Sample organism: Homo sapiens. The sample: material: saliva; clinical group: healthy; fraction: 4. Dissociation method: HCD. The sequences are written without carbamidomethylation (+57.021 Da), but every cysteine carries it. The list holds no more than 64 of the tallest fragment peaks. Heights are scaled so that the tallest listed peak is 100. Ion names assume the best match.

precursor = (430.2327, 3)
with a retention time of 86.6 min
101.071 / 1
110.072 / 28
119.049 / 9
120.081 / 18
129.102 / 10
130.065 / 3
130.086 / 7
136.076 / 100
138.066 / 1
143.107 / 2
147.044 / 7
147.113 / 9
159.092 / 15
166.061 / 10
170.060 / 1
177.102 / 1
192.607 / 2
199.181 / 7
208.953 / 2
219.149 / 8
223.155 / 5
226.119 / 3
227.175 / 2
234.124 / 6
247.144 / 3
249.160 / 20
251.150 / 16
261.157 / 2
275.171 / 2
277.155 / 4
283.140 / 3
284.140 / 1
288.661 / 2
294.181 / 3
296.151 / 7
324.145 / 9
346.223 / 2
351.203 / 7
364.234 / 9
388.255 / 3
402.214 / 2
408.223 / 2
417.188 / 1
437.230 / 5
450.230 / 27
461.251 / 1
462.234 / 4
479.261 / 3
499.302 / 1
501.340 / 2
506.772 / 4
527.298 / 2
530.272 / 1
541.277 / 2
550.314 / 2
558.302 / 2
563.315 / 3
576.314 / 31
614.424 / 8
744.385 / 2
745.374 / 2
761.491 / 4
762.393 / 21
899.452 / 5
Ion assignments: 147.113 -> y1+; 294.181 -> y2+; 351.203 -> y3+; 479.261 -> y4+; 576.314 -> y5+; 288.661 -> y5++; 762.393 -> y6+; 899.452 -> y7+; 450.230 -> y7++; 506.772 -> y8++; 563.315 -> y9++; 277.155 -> b2+; 527.298 -> b4+; 129.102 -> y1-H2O+; 130.086 -> y1-NH3+; 461.251 -> y4-H2O+; 462.234 -> y4-NH3+; 745.374 -> y6-NH3+; 249.160 -> a2+; 499.302 -> a4+; 199.181 -> int(LI-CO); 223.155 -> int(IH-CO); 226.119 -> int(PQ); 227.175 -> int(LI); 251.150 -> int(IH); 283.140 -> int(PQG); 284.140 -> int(WP); 296.151 -> int(HW-CO); 324.145 -> int(HW); 364.234 -> int(LIH); 437.230 -> int(IHW); 550.314 -> int(LIHW); 101.071 -> imm. Q; 110.072 -> imm. H; 120.081 -> imm. F; 136.076 -> imm. Y; 159.092 -> imm. W
Proposed sequence: YLIHWPQGFK
Match probability: 99%
Runners-up: none in contention
Calculated mass: 1287.6764 Da; Precursor mass error: -0.1 ppm; Residues whose order the peaks leave open: none